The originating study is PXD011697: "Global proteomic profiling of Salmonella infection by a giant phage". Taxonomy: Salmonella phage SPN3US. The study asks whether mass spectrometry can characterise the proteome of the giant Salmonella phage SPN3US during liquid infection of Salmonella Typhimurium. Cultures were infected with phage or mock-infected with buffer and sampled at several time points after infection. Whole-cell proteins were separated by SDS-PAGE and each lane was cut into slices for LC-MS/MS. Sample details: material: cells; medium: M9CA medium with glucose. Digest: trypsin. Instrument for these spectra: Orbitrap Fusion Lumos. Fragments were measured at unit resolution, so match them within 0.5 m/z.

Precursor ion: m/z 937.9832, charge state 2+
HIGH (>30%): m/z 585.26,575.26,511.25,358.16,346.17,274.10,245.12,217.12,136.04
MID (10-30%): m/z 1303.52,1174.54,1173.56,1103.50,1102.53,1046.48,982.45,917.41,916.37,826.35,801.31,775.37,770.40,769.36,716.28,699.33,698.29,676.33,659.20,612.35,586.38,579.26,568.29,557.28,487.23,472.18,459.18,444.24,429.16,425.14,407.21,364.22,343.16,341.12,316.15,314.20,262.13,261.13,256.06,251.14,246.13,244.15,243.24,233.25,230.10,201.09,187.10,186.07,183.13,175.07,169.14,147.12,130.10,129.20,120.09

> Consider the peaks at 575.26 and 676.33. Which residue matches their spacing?
Observed 101.07, residue mass 101.05, matched to threonine (T).

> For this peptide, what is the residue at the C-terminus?
Lysine, symbol K.

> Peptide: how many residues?
Its length is 18 residues.

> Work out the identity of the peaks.
147.12 y1 | 407.21 y3 | 575.26 y5 | 676.33 y6 | 775.37 y7 | 1046.48 y10 | 245.12 b2 | 358.16 b3 | 487.23 b4 | 659.20 b6 | 716.28 b7 | 557.28 y5-H2O | 698.29 b7-H2O | 217.12 a2 | 459.18 a4 | 801.31 a8 | 120.09 immonium F

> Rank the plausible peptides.
PFIEGDGIGVDVTPAM(ox)LK
Conf.: 99%